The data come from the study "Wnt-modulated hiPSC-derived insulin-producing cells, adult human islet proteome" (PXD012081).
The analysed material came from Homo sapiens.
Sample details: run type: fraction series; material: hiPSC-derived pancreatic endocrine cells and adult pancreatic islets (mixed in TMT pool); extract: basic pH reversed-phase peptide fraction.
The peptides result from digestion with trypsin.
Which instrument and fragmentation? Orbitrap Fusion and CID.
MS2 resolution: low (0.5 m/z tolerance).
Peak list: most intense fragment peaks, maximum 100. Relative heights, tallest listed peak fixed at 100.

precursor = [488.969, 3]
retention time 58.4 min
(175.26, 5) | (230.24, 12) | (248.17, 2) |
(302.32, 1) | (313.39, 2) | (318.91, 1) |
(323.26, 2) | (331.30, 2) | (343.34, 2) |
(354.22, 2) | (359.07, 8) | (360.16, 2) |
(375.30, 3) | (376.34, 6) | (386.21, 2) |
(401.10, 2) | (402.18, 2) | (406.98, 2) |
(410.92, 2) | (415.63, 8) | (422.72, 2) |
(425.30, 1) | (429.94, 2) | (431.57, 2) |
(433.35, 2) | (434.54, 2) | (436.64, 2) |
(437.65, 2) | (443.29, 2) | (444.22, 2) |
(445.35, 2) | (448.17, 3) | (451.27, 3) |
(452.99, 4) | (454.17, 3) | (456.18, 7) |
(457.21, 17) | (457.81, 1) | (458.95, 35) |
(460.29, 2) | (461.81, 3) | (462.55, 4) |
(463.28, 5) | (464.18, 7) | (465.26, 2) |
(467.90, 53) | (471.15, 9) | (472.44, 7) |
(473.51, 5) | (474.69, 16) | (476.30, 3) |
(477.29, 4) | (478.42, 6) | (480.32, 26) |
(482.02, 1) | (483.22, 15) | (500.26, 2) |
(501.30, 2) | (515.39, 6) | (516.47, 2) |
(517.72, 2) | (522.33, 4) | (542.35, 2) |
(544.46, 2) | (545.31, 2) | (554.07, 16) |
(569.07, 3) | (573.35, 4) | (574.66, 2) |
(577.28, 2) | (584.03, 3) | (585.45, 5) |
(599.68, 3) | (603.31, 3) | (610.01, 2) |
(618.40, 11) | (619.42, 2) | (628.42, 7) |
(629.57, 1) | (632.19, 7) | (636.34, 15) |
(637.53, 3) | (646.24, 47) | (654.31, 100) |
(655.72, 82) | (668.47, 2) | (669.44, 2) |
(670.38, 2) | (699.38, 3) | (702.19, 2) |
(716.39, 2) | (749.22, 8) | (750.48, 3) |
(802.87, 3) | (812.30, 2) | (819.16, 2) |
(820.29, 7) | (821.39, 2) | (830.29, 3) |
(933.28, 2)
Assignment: (+229.16)-EYNLALK(+229.16)R
Posterior probability: 99%
Modified residues: a TMT 6/10/11-plex tag on the N-terminus and a TMT 6/10/11-plex tag on K7; Explained intensity: 18%; Cleavages seen: 5 of 7; From protein: Leucine-rich repeat-containing protein 41 (LRRC41, Q15345); Location: 641-648; Taxon: Homo sapiens; Precursor neutral mass: 1463.885 Da; Residues whose order the peaks leave open: Y2-N3, L6-K7
Matched peaks:
b1 359.07
b1+i 360.16
y5²⁺ 415.63
parent-H2O³⁺ 483.22
y7²⁺ 554.07
b3 636.34
b3+i 637.53
b7²⁺ 646.24
b4 749.22
b5 820.29
b5+i 821.39